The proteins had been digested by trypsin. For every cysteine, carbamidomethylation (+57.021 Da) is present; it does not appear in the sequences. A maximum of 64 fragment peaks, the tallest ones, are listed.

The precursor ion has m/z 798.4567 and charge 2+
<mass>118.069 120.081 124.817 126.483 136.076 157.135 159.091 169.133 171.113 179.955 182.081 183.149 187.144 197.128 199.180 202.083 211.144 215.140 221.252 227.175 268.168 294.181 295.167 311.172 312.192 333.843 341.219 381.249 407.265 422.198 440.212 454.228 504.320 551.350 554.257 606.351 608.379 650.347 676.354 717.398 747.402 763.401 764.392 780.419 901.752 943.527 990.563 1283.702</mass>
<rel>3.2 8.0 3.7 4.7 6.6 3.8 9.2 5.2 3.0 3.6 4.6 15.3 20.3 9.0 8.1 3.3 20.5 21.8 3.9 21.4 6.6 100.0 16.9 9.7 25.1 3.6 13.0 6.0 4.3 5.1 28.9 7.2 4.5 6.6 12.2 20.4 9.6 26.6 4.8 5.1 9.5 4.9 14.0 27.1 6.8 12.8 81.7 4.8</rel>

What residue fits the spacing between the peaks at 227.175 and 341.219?
Gap 114.044: asparagine (N), residue mass 114.043.

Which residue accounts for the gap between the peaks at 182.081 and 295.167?
Gap 113.086: leucine or isoleucine (L/I), residue mass 113.084.

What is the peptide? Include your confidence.
#1 ILNPVAGDPLPLTIY (99%)

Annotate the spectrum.
294.181 (PLT-18 internal) | 990.563 (b10) | 440.212 (PVAGD internal) | 780.419 (b8) | 312.192 (PLT internal) | 227.175 (b2) | 606.351 (y5) | 295.167 (y2) | 341.219 (b3) | 311.172 (NPV internal) | 608.379 (b6) | 199.180 (a2) | 136.076 (imm. Y) | 268.168 (PVA internal) | 763.401 (b8-17) | 182.081 (y1)